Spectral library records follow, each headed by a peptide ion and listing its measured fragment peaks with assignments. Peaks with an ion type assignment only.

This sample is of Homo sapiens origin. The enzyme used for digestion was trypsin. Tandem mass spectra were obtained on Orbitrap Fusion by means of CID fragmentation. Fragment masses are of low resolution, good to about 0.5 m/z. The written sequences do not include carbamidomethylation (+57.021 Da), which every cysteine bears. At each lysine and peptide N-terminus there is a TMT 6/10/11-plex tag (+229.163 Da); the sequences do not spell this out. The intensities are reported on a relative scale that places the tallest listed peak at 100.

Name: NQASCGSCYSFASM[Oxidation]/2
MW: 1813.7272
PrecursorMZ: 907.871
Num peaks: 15
324.25 20 y(3)
471.15 19 y(4)
543.24 28 b(3)
558.42 22 y(5)
630.34 23 b(4)
790.34 30 b(5)
880.99 43 y(7)
898.81 23 parent-H2O 2+
934.27 27 b(7)
1185.37 25 y(10)
1257.27 57 b(9)
1272.08 24 y(11)
1344.45 60 b(10)
1491.59 82 b(11)
1562.73 100 b(12)
Assignment confidence: very strong

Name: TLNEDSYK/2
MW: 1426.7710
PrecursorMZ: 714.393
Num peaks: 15
331.26 11 b(1)
376.30 17 y(1)
444.38 8 b(2)
558.32 11 b(3)
626.51 87 y(3)
687.32 23 b(4)
688.32 13 b(4) 13C
705.54 100 parent-H2O 2+
741.24 13 y(4)
802.30 65 b(5)
870.18 10 y(5)
889.29 10 b(6)
984.20 19 y(6)
1052.31 11 b(7)
1097.25 14 y(7)
Assignment confidence: very strong

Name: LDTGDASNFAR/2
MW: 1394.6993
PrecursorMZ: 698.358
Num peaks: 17
315.34 5 a(1)
343.31 9 b(1)
458.30 48 b(2)
459.33 5 b(2) 13C
665.24 100 y(6)
666.43 27 y(6) 13C
689.54 30 parent-H2O 2+
731.28 87 b(5)
732.41 10 b(5) 13C
802.27 7 b(6)
837.39 9 y(8)
889.50 6 b(7)
938.39 58 y(9)
1003.40 13 b(8)
1053.14 16 y(10)
1054.28 5 y(10) 13C
1221.36 11 b(10)
Assignment confidence: very strong